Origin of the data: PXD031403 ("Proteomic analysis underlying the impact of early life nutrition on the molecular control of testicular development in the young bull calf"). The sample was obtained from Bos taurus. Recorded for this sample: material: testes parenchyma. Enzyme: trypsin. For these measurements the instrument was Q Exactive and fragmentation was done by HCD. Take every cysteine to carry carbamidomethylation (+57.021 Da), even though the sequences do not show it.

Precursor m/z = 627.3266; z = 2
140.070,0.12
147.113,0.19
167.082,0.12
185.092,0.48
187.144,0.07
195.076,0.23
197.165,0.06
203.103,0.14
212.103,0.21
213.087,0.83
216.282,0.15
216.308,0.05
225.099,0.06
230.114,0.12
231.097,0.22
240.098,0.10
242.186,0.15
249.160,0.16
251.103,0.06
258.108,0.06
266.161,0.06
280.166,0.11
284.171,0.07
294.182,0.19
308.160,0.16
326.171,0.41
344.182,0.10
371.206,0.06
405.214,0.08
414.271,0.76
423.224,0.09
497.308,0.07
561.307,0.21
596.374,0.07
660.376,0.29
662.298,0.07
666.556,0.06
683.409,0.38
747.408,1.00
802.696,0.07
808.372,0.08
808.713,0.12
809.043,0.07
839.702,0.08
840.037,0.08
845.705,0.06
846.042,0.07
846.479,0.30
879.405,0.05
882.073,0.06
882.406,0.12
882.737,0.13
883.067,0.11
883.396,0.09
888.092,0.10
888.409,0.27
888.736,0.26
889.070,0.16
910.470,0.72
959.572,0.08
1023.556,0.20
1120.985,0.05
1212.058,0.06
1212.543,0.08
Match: ETLYSVM(+15.99)PGLK
Match confidence: very strong, 99%
Competing matches: none close
Modified residues: oxidation on M7
Formula: C56H92N12O18S
Monoisotopic mass: 1252.6373 Da
Precursor mass error: +1.1 ppm
Bonds covered: 7 of 10
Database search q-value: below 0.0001
Protein: Inter-alpha-trypsin inhibitor heavy chain H4 (ITIH4, Q3T052)
Order taken from the database: E1-T2, P8-L10
What each peak is: y1 147.113, y4 414.271, y5 561.307, y6 660.376, y7 747.408, y8 910.470, y9 1023.556, b2 231.097, b3 344.182, y2-H2O 242.186, y5-CH4SO 497.308, y6-CH4SO 596.374, y7-CH4SO 683.409, y8-CH4SO 846.479, b2-H2O 213.087, b3-H2O 326.171, a2 203.103, internal-YS 251.103